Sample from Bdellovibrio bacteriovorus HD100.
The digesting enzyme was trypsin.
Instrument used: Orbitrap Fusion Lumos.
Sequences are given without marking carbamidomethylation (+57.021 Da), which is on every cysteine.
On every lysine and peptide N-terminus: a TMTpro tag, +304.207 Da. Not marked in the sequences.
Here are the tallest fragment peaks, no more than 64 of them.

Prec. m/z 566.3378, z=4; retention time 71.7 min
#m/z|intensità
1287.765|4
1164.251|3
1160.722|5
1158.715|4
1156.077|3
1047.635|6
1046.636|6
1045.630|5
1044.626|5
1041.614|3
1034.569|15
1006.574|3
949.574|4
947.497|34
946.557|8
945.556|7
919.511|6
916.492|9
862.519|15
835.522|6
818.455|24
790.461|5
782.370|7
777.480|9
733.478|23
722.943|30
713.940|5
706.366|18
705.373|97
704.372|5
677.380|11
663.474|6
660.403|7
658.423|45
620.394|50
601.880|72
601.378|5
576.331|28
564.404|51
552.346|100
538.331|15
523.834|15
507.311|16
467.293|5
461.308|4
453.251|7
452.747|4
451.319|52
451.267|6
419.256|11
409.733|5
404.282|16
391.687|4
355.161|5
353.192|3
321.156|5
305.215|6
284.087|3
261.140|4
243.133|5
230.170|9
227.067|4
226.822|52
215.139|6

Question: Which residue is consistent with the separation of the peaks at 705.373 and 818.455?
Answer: Gap 113.082: leucine or isoleucine (L/I), residue mass 113.084.

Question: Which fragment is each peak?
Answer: 552.346 (y7^2+), 705.373 (b4), 601.880 (y8^2+), 451.319 (y1), 658.423 (y9^2+), 947.497 (b6), 722.943 (y10^2+), 576.331 (b3), 818.455 (b5), 404.282 (b1), 523.834 (y6^2+), 677.380 (a4), 777.480 (y4), 215.139 (int(EI-CO)), 919.511 (a6), 305.215 (intact tag), 790.461 (a5), 243.133 (int(EI)), 713.940 (y10-H2O^2+), 467.293 (y5^2+), 461.308 (b2)

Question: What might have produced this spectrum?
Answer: VGDEIEIVGIRPTQK
How sure: 99%
Runners-up: n/a

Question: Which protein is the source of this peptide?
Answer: Elongation factor Tu (tuf, Q6MJ00), residues 241 to 255.